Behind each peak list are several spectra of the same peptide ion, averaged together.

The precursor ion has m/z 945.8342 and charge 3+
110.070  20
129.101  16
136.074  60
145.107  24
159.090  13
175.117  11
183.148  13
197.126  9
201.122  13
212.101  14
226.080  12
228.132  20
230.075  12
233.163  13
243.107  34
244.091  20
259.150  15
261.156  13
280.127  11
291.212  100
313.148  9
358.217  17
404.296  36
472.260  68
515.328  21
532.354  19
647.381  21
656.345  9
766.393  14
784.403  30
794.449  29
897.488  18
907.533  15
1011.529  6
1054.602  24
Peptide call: [iTRAQ4plex]-NVNPSQINNNINDSIFLFDQLK[iTRAQ4plex]
Probability correct: 99%
Elemental formula: C120[13C]6H199N33[15N]2O39
Identified fragments: cleaved tag 145.107; int. SI 201.122; int. NP 212.101; int. IN 228.132; int. ND 230.075; int. IF-CO 233.163; int. DQ 244.091; b1 259.150; int. IF 261.156; y1 291.212; int. PSQ 313.148; b2 358.217; y2 404.296; b3 472.260; y3-NH3 515.328; y3 532.354; y4 647.381; b5 656.345; b6-H2O 766.393; b6 784.403; y5 794.449; b7 897.488; y6 907.533; b8 1011.529; y7 1054.602

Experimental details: The sample was obtained from Plasmodium falciparum. Note that fragmentation was by HCD.